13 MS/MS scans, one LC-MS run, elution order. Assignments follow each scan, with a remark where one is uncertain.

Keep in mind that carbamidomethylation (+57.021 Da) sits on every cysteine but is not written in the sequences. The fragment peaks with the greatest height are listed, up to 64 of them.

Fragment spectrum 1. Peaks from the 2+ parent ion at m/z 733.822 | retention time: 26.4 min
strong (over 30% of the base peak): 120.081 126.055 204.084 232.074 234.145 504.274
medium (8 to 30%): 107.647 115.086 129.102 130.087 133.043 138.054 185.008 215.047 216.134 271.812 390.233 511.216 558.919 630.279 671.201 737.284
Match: ACNTCQEVNGVSK
Assignment confidence: 0.90
Share of listed intensity explained: 47%
Precursor neutral mass: 1465.629 Da
Annotated peaks: {"y_1-H2O": 129.102, "y_1-NH3": 130.087, "C(cam) immonium": 133.043, "a_2": 204.084, "y_2-H2O": 216.134, "b_2": 232.074, "y_2": 234.145, "y_4": 390.233, "y_5": 504.274}

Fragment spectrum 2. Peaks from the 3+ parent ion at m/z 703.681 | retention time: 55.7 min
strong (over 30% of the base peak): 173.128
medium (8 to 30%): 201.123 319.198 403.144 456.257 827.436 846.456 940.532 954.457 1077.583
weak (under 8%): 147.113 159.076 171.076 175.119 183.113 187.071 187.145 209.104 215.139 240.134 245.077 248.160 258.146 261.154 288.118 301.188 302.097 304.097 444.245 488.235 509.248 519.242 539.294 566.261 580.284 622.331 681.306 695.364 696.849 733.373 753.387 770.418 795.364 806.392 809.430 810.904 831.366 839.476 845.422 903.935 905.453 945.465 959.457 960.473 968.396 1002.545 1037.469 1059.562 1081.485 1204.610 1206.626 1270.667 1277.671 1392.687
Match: TVTGEDIDAEHLGGASVHATK via the M+1 peak
Assignment confidence: 0.99
Share of listed intensity explained: 70%
Precursor neutral mass: 2108.021 Da (M+1 peak)
Annotated peaks: {"y_1": 147.113, "internal-TG": 159.076, "a_2": 173.128, "b_2-H2O": 183.113, "internal-GE": 187.071, "b_2": 201.123, "internal-HA": 209.104, "internal-VTG-H2O": 240.134, "internal-ED": 245.077, "y_2": 248.160, "internal-VTG": 258.146, "internal-TGE": 288.118, "y_3-H2O": 301.188, "internal-GED": 302.097, "y_3": 319.198, "internal-TGED": 403.144, "y_4": 456.257, "b_5": 488.235, "y_11(2+)": 539.294, "y_14(2+)": 696.849, "y_15(2+)": 753.387, "y_8": 770.418, "y_9-H2O": 809.430, "y_16(2+)": 810.904, "y_9": 827.436, "b_8": 831.366, "y_18(2+)": 903.935, "y_19(2+)": 954.457, "y_11-H2O": 1059.562, "y_11": 1077.583, "y_12": 1206.626, "y_13": 1277.671, "y_14": 1392.687}

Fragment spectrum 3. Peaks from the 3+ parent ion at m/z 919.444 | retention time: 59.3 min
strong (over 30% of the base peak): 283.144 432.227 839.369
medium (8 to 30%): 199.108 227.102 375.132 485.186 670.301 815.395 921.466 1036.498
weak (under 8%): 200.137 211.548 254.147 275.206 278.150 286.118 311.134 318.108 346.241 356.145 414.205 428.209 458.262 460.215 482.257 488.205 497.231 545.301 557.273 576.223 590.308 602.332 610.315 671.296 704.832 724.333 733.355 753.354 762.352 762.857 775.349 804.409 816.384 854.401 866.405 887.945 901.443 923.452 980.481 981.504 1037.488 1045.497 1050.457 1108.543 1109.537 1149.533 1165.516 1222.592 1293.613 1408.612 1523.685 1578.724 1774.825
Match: FYPEEEGKPVGIDKEDPAYEDAKK via the M+2 peak
Assignment confidence: 0.90
Share of listed intensity explained: 33%
Precursor neutral mass: 2755.310 Da (M+2 peak)
Annotated peaks: {"internal-PVG": 254.147, "y_2": 275.206, "a_2": 283.144, "b_2": 311.134, "y_3": 346.241, "internal-PEE": 356.145, "internal-PVGID": 482.257, "internal-PEEE": 485.186, "internal-PAYED": 576.223, "y_5": 590.308, "internal-PEEEGK": 670.301, "y_12(2+)": 704.832, "y_22(3+)": 815.395, "y_16(2+)": 887.945, "y_8": 921.466, "y_18(2+)": 980.481, "y_9": 1036.498, "y_20(2+)": 1109.537, "y_10": 1165.516, "y_22(2+)": 1222.592, "y_11": 1293.613, "y_14": 1578.724}

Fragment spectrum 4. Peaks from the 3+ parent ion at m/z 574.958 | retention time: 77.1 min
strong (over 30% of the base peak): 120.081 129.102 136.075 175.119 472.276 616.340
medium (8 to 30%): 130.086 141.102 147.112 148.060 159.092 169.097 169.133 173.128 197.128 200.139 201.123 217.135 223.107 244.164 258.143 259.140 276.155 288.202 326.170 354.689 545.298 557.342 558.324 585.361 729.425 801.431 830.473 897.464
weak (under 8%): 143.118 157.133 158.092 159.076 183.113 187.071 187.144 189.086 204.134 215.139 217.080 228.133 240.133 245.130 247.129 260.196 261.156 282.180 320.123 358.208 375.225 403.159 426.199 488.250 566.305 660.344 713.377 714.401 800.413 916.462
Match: no reliable match
Precursor neutral mass: 1721.852 Da

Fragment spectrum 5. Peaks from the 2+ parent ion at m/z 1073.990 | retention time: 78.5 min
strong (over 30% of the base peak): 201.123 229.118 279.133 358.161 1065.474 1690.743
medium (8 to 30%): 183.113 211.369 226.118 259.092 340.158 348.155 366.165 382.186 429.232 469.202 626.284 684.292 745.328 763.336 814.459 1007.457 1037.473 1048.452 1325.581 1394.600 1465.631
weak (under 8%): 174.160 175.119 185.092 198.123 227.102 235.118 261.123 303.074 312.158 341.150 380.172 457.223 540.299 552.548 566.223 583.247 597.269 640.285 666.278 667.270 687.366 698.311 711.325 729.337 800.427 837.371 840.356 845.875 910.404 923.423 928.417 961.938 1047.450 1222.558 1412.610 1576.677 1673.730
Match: VEEVPQNENTPFHPYSPY
Assignment confidence: 0.99
Share of listed intensity explained: 81%
Precursor neutral mass: 2145.965 Da
Annotated peaks: {"internal-SP": 185.092, "internal-PQ-CO": 198.123, "a_2": 201.123, "internal-PQ": 226.118, "b_2": 229.118, "internal-HP": 235.118, "internal-EE": 259.092, "y_2-H2O": 261.123, "y_2": 279.133, "internal-PQN": 340.158, "y_3-H2O": 348.155, "b_3": 358.161, "y_3": 366.165, "internal-PFH": 382.186, "a_4": 429.232, "b_4": 457.223, "internal-PQNE": 469.202, "internal-PQNEN": 583.247, "y_5": 626.284, "internal-PQNENT": 684.292, "internal-PFHPYS": 729.337, "y_6-H2O": 745.328, "y_6": 763.336, "y_14-NH3(2+)": 837.371, "y_14(2+)": 845.875, "y_7": 910.404, "y_8": 1007.457, "p-NH3(2+)": 1065.474, "y_10": 1222.558, "y_12": 1465.631, "y_13-NH3": 1576.677, "y_14-NH3": 1673.730, "y_14": 1690.743}

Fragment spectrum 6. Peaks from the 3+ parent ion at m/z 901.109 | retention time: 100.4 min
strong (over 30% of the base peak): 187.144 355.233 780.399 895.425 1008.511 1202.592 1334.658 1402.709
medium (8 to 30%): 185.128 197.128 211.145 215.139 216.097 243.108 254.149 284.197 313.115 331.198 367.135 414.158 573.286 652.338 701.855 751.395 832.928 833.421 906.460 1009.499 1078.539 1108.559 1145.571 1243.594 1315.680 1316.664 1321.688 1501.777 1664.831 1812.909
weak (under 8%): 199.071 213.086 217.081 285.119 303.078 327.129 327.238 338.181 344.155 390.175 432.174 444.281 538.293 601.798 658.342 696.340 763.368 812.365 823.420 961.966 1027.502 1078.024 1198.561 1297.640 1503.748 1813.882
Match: LTGGSETNQFYVSLGHIDQNSLYR via the M+2 peak
Assignment confidence: 0.99
Share of listed intensity explained: 58%
Precursor neutral mass: 2700.305 Da (M+2 peak)
Annotated peaks: {"a_2": 187.144, "b_2-H2O": 197.128, "internal-SE-H2O": 199.071, "b_2": 215.139, "internal-TN": 216.097, "internal-SE": 217.081, "internal-NQ": 243.108, "b_3-H2O": 254.149, "y_2": 338.181, "internal-TNQ": 344.155, "internal-NQF": 390.175, "internal-SETN": 432.174, "y_4": 538.293, "y_9(2+)": 573.286, "y_10(2+)": 601.798, "y_5": 652.338, "y_11(2+)": 658.342, "y_12(2+)": 701.855, "y_13(2+)": 751.395, "y_6-NH3": 763.368, "y_6": 780.399, "y_14(2+)": 832.928, "y_7": 895.425, "y_15(2+)": 906.460, "y_16-NH3(2+)": 961.966, "y_8": 1008.511, "y_17(2+)": 1027.502, "y_18(2+)": 1078.024, "y_9": 1145.571, "y_10": 1202.592, "y_11-H2O": 1297.640, "y_11": 1315.680, "y_12": 1402.709, "y_13": 1501.777, "y_14": 1664.831}

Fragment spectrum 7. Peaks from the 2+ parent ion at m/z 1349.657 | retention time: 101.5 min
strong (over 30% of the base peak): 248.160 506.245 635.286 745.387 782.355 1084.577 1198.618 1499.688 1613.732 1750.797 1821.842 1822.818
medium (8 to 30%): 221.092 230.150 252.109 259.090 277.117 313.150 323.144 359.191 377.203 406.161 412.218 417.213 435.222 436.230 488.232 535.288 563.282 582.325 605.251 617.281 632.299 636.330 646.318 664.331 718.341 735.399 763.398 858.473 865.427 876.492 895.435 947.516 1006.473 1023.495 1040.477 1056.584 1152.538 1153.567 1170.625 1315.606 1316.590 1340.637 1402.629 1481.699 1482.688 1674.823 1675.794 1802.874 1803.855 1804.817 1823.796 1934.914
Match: YGITGATVIAHNPSYEQLFEEETK via the M+1 peak
Assignment confidence: 0.99
Share of listed intensity explained: 84%
Precursor neutral mass: 2697.299 Da (M+1 peak)
Annotated peaks: {"b_2": 221.092, "y_2-H2O": 230.150, "y_2": 248.160, "internal-HN": 252.109, "internal-EE": 259.090, "internal-FE": 277.117, "internal-AHN": 323.144, "y_3-H2O": 359.191, "y_3": 377.203, "internal-FEE": 406.161, "b_4-H2O": 417.213, "b_4": 435.222, "internal-IAHN": 436.230, "y_4-H2O": 488.232, "y_4": 506.245, "a_6": 535.288, "b_6": 563.282, "internal-PSYEQ": 605.251, "y_5-H2O": 617.281, "y_5": 635.286, "a_7": 636.330, "b_7-H2O": 646.318, "b_7": 664.331, "internal-PSYEQL": 718.341, "a_8": 735.399, "b_8-H2O": 745.387, "b_8": 763.398, "y_6": 782.355, "b_9-H2O": 858.473, "b_9": 876.492, "y_7": 895.435, "b_10": 947.516, "y_8-NH3": 1006.473, "y_8": 1023.495, "a_11": 1056.584, "b_11": 1084.577, "y_9": 1152.538, "a_12": 1170.625, "b_12": 1198.618, "y_10": 1315.606, "p-NH3(2+)": 1340.637, "y_11": 1402.629, "y_12": 1499.688, "y_13": 1613.732, "b_16": 1674.823, "y_14": 1750.797, "b_17": 1802.874, "y_15-NH3": 1804.817, "y_15": 1821.842, "y_16": 1934.914}

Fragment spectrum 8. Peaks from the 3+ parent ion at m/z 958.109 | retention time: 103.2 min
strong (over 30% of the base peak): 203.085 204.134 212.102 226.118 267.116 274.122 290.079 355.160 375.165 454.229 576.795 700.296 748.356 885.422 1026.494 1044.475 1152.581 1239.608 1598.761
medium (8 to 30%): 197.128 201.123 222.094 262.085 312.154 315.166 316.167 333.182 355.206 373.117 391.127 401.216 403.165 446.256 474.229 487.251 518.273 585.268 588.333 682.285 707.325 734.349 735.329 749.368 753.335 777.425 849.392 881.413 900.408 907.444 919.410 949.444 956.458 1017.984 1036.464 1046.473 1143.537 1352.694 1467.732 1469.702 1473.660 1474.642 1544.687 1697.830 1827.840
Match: MYPNYVSSEAALASENVYFTDYHAK via the M+2 peak
Assignment confidence: 0.90
Share of listed intensity explained: 16%
Precursor neutral mass: 2871.305 Da (M+2 peak)
Annotated peaks: {"y_2-NH3": 201.123, "a_2": 267.116, "y_3": 355.206, "y_4": 518.273, "y_6": 734.349, "y_7": 881.413, "y_17-NH3(2+)": 956.458, "y_8": 1044.475, "y_9": 1143.537, "y_12": 1473.660, "y_13": 1544.687}

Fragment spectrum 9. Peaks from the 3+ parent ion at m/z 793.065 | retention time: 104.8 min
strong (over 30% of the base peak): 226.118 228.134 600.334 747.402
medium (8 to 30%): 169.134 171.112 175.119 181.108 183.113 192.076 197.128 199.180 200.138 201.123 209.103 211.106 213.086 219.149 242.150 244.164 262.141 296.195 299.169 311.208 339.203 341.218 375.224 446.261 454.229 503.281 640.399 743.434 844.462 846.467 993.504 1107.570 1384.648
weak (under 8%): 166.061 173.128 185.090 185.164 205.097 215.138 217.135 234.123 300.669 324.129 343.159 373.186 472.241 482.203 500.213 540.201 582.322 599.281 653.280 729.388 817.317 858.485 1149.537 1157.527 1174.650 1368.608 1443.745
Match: unidentified
Precursor neutral mass: 2376.173 Da

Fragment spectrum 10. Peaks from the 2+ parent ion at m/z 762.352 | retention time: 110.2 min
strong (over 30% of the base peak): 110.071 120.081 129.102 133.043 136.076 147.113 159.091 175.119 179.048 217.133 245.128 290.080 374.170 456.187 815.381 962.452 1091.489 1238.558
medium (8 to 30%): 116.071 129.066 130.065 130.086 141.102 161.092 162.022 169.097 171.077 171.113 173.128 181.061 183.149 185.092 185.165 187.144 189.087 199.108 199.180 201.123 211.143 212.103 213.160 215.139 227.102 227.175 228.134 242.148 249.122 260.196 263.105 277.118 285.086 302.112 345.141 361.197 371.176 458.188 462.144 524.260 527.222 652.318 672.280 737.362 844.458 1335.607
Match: no confident match
Precursor neutral mass: 1522.689 Da

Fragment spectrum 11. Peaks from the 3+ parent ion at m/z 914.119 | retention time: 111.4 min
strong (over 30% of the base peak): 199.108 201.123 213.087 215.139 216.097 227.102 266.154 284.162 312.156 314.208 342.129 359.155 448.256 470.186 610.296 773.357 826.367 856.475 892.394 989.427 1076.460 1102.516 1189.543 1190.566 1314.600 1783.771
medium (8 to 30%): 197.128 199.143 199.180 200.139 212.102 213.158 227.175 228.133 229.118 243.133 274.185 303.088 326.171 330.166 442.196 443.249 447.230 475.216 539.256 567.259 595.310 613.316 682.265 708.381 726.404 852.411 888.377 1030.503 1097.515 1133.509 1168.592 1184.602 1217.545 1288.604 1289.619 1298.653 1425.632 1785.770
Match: LSTLESILVPEDQPDLYTDYYHK via the M+1 peak
Assignment confidence: 0.90
Share of listed intensity explained: 44%
Precursor neutral mass: 2739.335 Da (M+1 peak)
Annotated peaks: {"b_2": 201.123, "b_3-H2O": 284.162, "internal-LES-H2O": 312.156, "internal-SIL": 314.208, "internal-VPE": 326.171, "internal-LES": 330.166, "internal-PED": 342.129, "internal-LESI": 443.249, "y_3": 447.230, "internal-PEDQ": 470.186, "y_4": 610.296, "b_6-H2O": 613.316, "internal-PEDQPD": 682.265, "b_7-H2O": 726.404, "y_6": 826.367, "y_14(2+)": 892.394, "y_7": 989.427, "y_8": 1102.516, "y_9": 1217.545, "b_22-NH3(2+)": 1288.604, "y_10": 1314.600, "y_11-NH3": 1425.632, "y_14": 1783.771}

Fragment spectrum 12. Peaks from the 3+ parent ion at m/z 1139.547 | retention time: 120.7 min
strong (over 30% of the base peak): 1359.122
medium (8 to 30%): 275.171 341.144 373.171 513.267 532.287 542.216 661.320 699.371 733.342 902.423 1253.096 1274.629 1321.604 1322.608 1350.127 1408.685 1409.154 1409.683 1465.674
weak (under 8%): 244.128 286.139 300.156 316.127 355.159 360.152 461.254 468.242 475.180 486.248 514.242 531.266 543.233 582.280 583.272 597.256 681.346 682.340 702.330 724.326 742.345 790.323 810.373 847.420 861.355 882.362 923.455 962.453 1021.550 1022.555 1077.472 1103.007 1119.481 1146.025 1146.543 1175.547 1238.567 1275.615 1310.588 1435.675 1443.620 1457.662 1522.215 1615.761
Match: SVGEINVPDTLSWVDEERDVSSWLGNPMQR via the M+1 peak
Assignment confidence: 0.90
Share of listed intensity explained: 52%
Precursor neutral mass: 3415.619 Da (M+1 peak)
Annotated peaks: {"b_3": 244.128, "internal-VGE": 286.139, "internal-GEI": 300.156, "b_4-H2O": 355.159, "b_4": 373.171, "b_5-H2O": 468.242, "b_5": 486.248, "y_4-NH3": 514.242, "y_4": 531.266, "b_6-H2O": 582.280, "b_6-NH3": 583.272, "b_7-H2O": 681.346, "b_7-NH3": 682.340, "b_7": 699.371, "y_6": 702.330, "y_15(2+)": 902.423, "y_19(2+)": 1146.025, "y_10": 1175.547, "y_21(2+)": 1253.096, "y_11": 1274.629, "y_22(2+)": 1310.588, "y_23-H2O(2+)": 1350.127, "y_23(2+)": 1359.122, "y_24(2+)": 1408.685, "y_25(2+)": 1465.674, "y_26(2+)": 1522.215}

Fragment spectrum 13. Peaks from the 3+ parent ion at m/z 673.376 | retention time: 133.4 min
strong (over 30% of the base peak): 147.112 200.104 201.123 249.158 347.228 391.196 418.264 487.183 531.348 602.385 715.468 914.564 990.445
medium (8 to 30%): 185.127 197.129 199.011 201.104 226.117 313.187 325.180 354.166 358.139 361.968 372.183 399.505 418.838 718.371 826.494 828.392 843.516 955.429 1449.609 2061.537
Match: YLNLPMEEIAQLAIASLK via the M+1 peak
Assignment confidence: 0.98
Share of listed intensity explained: 68%
Precursor neutral mass: 2017.106 Da (M+1 peak)
Annotated peaks: {"y_1": 147.112, "internal-IA": 185.127, "internal-AQ": 200.104, "y_4-NH3(2+)": 201.123, "a_2": 249.158, "internal-IAQ": 313.187, "y_3": 347.228, "internal-PME": 358.139, "b_3": 391.196, "y_4": 418.264, "internal-PMEE": 487.183, "y_5": 531.348, "y_6": 602.385, "y_7": 715.468, "y_8-NH3": 826.494, "y_9": 914.564}

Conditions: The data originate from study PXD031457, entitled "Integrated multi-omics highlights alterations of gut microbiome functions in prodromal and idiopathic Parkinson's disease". The peptides come from proteins digested with trypsin. Spectra from Q Exactive HF.